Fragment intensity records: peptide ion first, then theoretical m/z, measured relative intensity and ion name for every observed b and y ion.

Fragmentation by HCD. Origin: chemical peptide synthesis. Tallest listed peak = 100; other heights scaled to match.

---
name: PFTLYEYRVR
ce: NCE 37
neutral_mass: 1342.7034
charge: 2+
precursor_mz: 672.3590
msms:
  - [175.119, 59.0, "y_1"]
  - [245.128, 100.0, "b_2"]
  - [274.187, 15.0, "y_2"]
  - [346.176, 79.0, "b_3"]
  - [361.701, 2.0, "y_5^2+"]
  - [430.288, 6.0, "y_3"]
  - [443.233, 7.0, "y_6^2+"]
  - [459.260, 9.0, "b_4"]
  - [499.775, 12.0, "y_7^2+"]
  - [550.298, 30.0, "y_8^2+"]
  - [593.352, 34.0, "y_4"]
  - [622.324, 3.0, "b_5"]
  - [623.833, 35.0, "y_9^2+"]
  - [722.394, 20.0, "y_5"]
  - [751.366, 4.0, "b_6"]
  - [885.458, 42.0, "y_6"]
  - [998.542, 21.0, "y_7"]
  - [1070.531, 14.0, "b_8"]
  - [1099.589, 38.0, "y_8"]
  - [1169.599, 4.0, "b_9"]
  - [1246.658, 17.0, "y_9"]

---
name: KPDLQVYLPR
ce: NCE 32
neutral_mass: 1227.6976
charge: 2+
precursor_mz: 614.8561
msms:
  - [175.119, 9.0, "y_1"]
  - [226.155, 23.0, "b_2"]
  - [272.172, 17.0, "y_2"]
  - [341.182, 11.0, "b_3"]
  - [385.256, 10.0, "y_3"]
  - [454.266, 3.0, "b_4"]
  - [548.319, 31.0, "y_4"]
  - [550.809, 36.0, "y_9^2+"]
  - [582.325, 4.0, "b_5"]
  - [647.388, 33.0, "y_5"]
  - [681.393, 5.0, "b_6"]
  - [775.446, 37.0, "y_6"]
  - [844.456, 4.0, "b_7"]
  - [888.530, 48.0, "y_7"]
  - [957.540, 8.0, "b_8"]
  - [1003.557, 50.0, "y_8"]
  - [1100.610, 100.0, "y_9"]

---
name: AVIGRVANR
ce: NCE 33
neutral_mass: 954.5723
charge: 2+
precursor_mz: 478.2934
msms:
  - [171.113, 68.8, "b_2"]
  - [175.119, 100.0, "y_1"]
  - [284.197, 6.2, "b_3"]
  - [289.162, 4.7, "y_2"]
  - [336.699, 6.2, "y_6^2+"]
  - [360.199, 20.3, "y_3"]
  - [393.241, 20.3, "y_7^2+"]
  - [442.775, 10.9, "y_8^2+"]
  - [459.267, 35.9, "y_4"]
  - [497.319, 15.6, "b_5"]
  - [667.425, 6.2, "b_7"]
  - [672.390, 7.8, "y_6"]
  - [781.468, 50.0, "b_8"]

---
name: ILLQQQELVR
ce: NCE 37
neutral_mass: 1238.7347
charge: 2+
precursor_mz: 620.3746
msms:
  - [175.119, 31.0, "y_1"]
  - [227.175, 74.0, "b_2"]
  - [274.187, 13.0, "y_2"]
  - [340.259, 4.0, "b_3"]
  - [387.271, 17.0, "y_3"]
  - [450.749, 2.0, "y_7^2+"]
  - [468.318, 2.0, "b_4"]
  - [507.291, 3.0, "y_8^2+"]
  - [516.314, 16.0, "y_4"]
  - [644.373, 34.0, "y_5"]
  - [772.431, 76.0, "y_6"]
  - [900.490, 78.0, "y_7"]
  - [1013.574, 100.0, "y_8"]
  - [1126.658, 16.0, "y_9"]

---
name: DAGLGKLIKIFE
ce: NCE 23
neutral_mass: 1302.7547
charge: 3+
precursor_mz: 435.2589
msms:
  - [148.060, 6.0, "y_1"]
  - [187.071, 18.0, "b_2"]
  - [244.093, 4.0, "b_3"]
  - [295.129, 5.0, "y_2"]
  - [357.177, 1.0, "b_4"]
  - [381.742, 1.0, "y_6^2+"]
  - [474.300, 12.0, "y_8^2+"]
  - [530.842, 6.0, "y_9^2+"]
  - [536.308, 5.0, "y_4"]
  - [559.353, 100.0, "y_10^2+"]
  - [578.858, 1.0, "b_11^2+"]
  - [594.871, 7.0, "y_11^2+"]
  - [649.392, 4.0, "y_5"]
  - [655.377, 2.0, "b_7"]
  - [762.476, 3.0, "y_6"]

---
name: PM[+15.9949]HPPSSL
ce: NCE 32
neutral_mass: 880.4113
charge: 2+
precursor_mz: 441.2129
msms:
  - [110.071, 58.0, "Imm-H"]
  - [132.102, 51.0, "y_1"]
  - [219.134, 43.0, "y_2"]
  - [240.107, 6.0, "b_4^2+"]
  - [245.095, 39.0, "b_2"]
  - [288.634, 4.0, "b_5^2+"]
  - [306.166, 4.0, "y_3"]
  - [332.150, 28.0, "b_6^2+"]
  - [375.666, 6.0, "b_7^2+"]
  - [382.154, 79.0, "b_3"]
  - [403.219, 28.0, "y_4"]
  - [479.207, 26.0, "b_4"]
  - [500.271, 100.0, "y_5"]
  - [576.260, 3.0, "b_5"]
  - [637.330, 3.0, "y_6"]
  - [663.292, 9.0, "b_6"]
  - [750.324, 12.0, "b_7"]
  - [784.366, 6.0, "y_7"]

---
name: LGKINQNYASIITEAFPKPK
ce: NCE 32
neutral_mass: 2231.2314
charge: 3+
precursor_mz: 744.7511
msms:
  - [147.113, 18.6, "y_1"]
  - [171.113, 7.1, "b_2"]
  - [244.166, 41.4, "y_2"]
  - [299.208, 7.1, "b_3"]
  - [372.261, 5.7, "y_3"]
  - [384.722, 7.1, "b_7^2+"]
  - [412.292, 11.4, "b_4"]
  - [459.258, 11.4, "y_8^2+"]
  - [466.253, 5.7, "b_8^2+"]
  - [469.313, 54.3, "y_4"]
  - [501.772, 7.1, "b_9^2+"]
  - [515.800, 4.3, "y_9^2+"]
  - [545.288, 15.7, "b_10^2+"]
  - [601.830, 4.3, "b_11^2+"]
  - [615.858, 4.3, "y_11^2+"]
  - [616.382, 27.1, "y_5"]
  - [654.393, 4.3, "b_6"]
  - [687.419, 40.0, "y_6"]
  - [768.436, 7.1, "b_7"]
  - [816.461, 38.6, "y_7"]
  - [910.981, 4.3, "y_16^2+"]
  - [917.509, 100.0, "y_8"]
  - [931.500, 10.0, "b_8"]
  - [1002.537, 10.0, "b_9"]
  - [1030.593, 45.7, "y_9"]
  - [1089.569, 28.6, "b_10"]
  - [1143.677, 10.0, "y_10"]
  - [1202.653, 17.1, "b_11"]
  - [1230.709, 14.3, "y_11"]
  - [1301.746, 10.0, "y_12"]
  - [1315.737, 7.1, "b_12"]
  - [1464.810, 4.3, "y_13"]
  - [1578.853, 4.3, "y_14"]

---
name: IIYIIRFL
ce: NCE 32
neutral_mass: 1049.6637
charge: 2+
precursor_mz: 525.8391
msms:
  - [227.175, 17.0, "b_2"]
  - [279.170, 2.0, "y_2"]
  - [390.239, 4.0, "b_3"]
  - [435.271, 3.0, "y_3"]
  - [548.355, 19.0, "y_4"]
  - [661.440, 21.0, "y_5"]
  - [824.503, 100.0, "y_6"]
  - [937.587, 9.0, "y_7"]

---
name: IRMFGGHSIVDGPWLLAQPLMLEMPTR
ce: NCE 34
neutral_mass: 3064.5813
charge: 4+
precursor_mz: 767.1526
msms:
  - [175.119, 18.0, "y_1"]
  - [201.120, 13.0, "b_3^2+"]
  - [373.219, 18.0, "y_3"]
  - [400.205, 6.0, "b_7^2+"]
  - [443.721, 17.0, "b_8^2+"]
  - [500.263, 9.0, "b_9^2+"]
  - [504.260, 33.0, "y_4"]
  - [518.594, 4.0, "b_14^3+"]
  - [544.286, 15.0, "y_9^2+"]
  - [548.301, 3.0, "b_4"]
  - [549.797, 8.0, "b_10^2+"]
  - [556.289, 5.0, "b_15^3+"]
  - [593.984, 2.0, "b_16^3+"]
  - [607.311, 12.0, "b_11^2+"]
  - [608.315, 4.0, "y_10^2+"]
  - [633.302, 23.0, "y_5"]
  - [635.822, 55.0, "b_12^2+"]
  - [660.349, 3.0, "b_18^3+"]
  - [662.344, 5.0, "b_6"]
  - [684.348, 29.0, "b_13^2+"]
  - [700.375, 2.0, "y_12^2+"]
  - [746.387, 34.0, "y_6"]
  - [777.388, 81.0, "b_14^2+"]
  - [799.403, 9.0, "b_7"]
  - [833.930, 57.0, "b_15^2+"]
  - [877.427, 33.0, "y_7"]
  - [890.472, 11.0, "b_16^2+"]
  - [925.990, 5.0, "b_17^2+"]
  - [926.994, 4.0, "y_16^2+"]
  - [964.497, 4.0, "b_26^3+"]
  - [984.508, 2.0, "y_17^2+"]
  - [990.020, 8.0, "b_18^2+"]
  - [990.511, 22.0, "y_8"]
  - [999.519, 9.0, "b_9"]
  - [1038.546, 5.0, "b_19^2+"]
  - [1087.564, 100.0, "y_9"]
  - [1090.584, 6.0, "y_19^2+"]
  - [1098.588, 9.0, "b_10"]
  - [1213.615, 15.0, "b_11"]
  - [1215.622, 17.0, "y_10"]
  - [1270.636, 10.0, "b_12"]
  - [1286.660, 9.0, "y_11"]
  - [1399.744, 2.0, "y_12"]

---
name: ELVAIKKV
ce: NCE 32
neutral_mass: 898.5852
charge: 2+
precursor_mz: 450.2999
msms:
  - [118.086, 8.0, "y_1"]
  - [243.134, 60.0, "b_2"]
  - [246.181, 64.0, "y_2"]
  - [279.702, 11.0, "y_5^2+"]
  - [329.237, 22.0, "y_6^2+"]
  - [342.202, 7.0, "b_3"]
  - [374.276, 61.0, "y_3"]
  - [385.779, 6.0, "y_7^2+"]
  - [391.760, 9.0, "b_7^2+"]
  - [413.239, 6.0, "b_4"]
  - [487.360, 32.0, "y_4"]
  - [526.324, 2.0, "b_5"]
  - [558.397, 100.0, "y_5"]
  - [657.466, 60.0, "y_6"]
  - [770.550, 3.0, "y_7"]
  - [782.513, 14.0, "b_7"]

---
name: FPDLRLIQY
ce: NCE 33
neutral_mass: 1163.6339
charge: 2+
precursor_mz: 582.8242
msms:
  - [182.081, 41.0, "y_1"]
  - [245.128, 14.0, "b_2"]
  - [310.140, 20.0, "y_2"]
  - [315.174, 2.0, "b_5^2+"]
  - [360.155, 9.0, "b_3"]
  - [371.716, 6.0, "b_6^2+"]
  - [423.224, 2.0, "y_3"]
  - [428.258, 10.0, "b_7^2+"]
  - [492.287, 13.0, "b_8^2+"]
  - [509.290, 75.0, "y_8^2+"]
  - [629.341, 13.0, "b_5"]
  - [692.409, 15.0, "y_5"]
  - [742.425, 19.0, "b_6"]
  - [805.493, 52.0, "y_6"]
  - [855.509, 49.0, "b_7"]
  - [920.520, 100.0, "y_7"]
  - [983.567, 21.0, "b_8"]
  - [1017.573, 67.0, "y_8"]